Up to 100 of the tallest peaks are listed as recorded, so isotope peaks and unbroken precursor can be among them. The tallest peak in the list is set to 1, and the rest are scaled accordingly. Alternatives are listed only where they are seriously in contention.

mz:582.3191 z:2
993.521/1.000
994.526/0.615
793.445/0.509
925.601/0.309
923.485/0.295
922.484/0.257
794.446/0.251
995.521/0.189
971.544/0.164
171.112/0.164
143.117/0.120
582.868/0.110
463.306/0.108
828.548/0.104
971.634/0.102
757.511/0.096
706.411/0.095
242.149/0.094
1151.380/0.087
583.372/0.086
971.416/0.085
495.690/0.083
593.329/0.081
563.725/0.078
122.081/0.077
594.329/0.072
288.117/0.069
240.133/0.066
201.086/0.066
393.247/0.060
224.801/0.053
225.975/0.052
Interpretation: AVAESLAEFVK
ID confidence: 99%
Calculated mass: 1162.6234 Da | Precursor error: +0.2 ppm | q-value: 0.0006 | Protein: Serine/threonine-protein phosphatase 2A (SS50377_10370, V6LX20) | Residues: 169-179 | Species: Spironucleus salmonicida | Precursor neutral mass: 1162.624 Da | Residues the ladder does not order: A1-V2, A7-E8, F9-K11
Labelled peaks:
143.117 → a(2)
171.112 → b(2)
201.086 → internal-AE
242.149 → b(3)
288.117 → internal-AES
393.247 → y(3)
593.329 → y(5)
706.411 → y(6)
793.445 → y(7)
794.446 → y(7) iso1
922.484 → y(8)
923.485 → y(8) iso1
993.521 → y(9)
994.526 → y(9) iso1
995.521 → y(9) iso2

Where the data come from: Sample origin: Spironucleus salmonicida. Recorded for this sample: extract: native anti-HA co-immunoprecipitation eluate. Peptides were generated by digestion with trypsin. Source instrument: Orbitrap Fusion Lumos.